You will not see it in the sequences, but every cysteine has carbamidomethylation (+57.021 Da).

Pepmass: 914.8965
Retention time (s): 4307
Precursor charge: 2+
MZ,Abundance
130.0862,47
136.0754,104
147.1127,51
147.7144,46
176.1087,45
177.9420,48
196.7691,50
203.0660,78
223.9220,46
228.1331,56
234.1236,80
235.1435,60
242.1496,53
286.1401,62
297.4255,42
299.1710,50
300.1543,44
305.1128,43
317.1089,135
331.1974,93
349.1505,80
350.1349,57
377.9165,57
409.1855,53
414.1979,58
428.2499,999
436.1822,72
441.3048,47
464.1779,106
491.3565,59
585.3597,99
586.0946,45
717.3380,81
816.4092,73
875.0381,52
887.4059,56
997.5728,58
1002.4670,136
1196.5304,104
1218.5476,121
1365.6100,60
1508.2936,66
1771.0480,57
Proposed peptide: SDNFFSEGEVSSDPPSK (99%)
Modifications: none | Chemical formula: C78H113N19O32 | Calculated mass: 1827.7799 Da | Matched intensity: 57% | Cleavages seen: 10 of 16 | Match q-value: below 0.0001 | Precursor neutral mass: 1827.778 Da
Peak annotations:
147.11  y1
331.20  y3
428.25  y4
717.34  y7
816.41  y8
1002.47  y10
1218.55  y12
1365.61  y13
203.07  b2
317.11  b3
464.18  b4
130.09  y1-NH3
436.18  a4
286.14  int(GEV)
409.19  int(NFF)

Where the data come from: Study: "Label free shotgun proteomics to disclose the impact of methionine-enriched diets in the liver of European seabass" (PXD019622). The sample material stems from Dicentrarchus labrax. Recorded for this sample: material: liver; time: 85 days of feeding. Proteolysis: trypsin. The mass spectrometer used for acquisition was Q Exactive.